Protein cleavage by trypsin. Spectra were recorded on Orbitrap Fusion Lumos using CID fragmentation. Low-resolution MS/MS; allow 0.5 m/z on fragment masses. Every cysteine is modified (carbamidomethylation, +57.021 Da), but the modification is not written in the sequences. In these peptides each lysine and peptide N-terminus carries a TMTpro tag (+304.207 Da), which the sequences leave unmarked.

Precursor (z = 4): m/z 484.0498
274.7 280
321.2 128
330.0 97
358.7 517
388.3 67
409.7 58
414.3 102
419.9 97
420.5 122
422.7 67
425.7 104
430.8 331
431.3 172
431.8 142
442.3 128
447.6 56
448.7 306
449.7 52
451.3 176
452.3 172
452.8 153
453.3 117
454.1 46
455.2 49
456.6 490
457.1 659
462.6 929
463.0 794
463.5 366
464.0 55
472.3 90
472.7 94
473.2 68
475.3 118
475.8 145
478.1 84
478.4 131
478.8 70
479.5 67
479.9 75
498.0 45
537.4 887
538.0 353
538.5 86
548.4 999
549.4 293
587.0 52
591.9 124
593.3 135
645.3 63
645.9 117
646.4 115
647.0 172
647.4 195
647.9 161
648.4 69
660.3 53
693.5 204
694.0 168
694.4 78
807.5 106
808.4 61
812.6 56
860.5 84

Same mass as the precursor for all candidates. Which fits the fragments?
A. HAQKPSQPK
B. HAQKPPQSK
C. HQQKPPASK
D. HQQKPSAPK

Option A: HAQKPSQPK.

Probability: 99%
Assigned peaks: 274.7 y2 2+, 321.2 b3 2+, 358.7 b4 3+, 430.8 y5 2+, 442.3 b1, 451.3 y1, 462.6 b7 3+, 537.4 b4 2+, 548.4 y2, 549.4 y2 isotope, 647.0 y6 2+, 693.5 b7 2+, 860.5 y5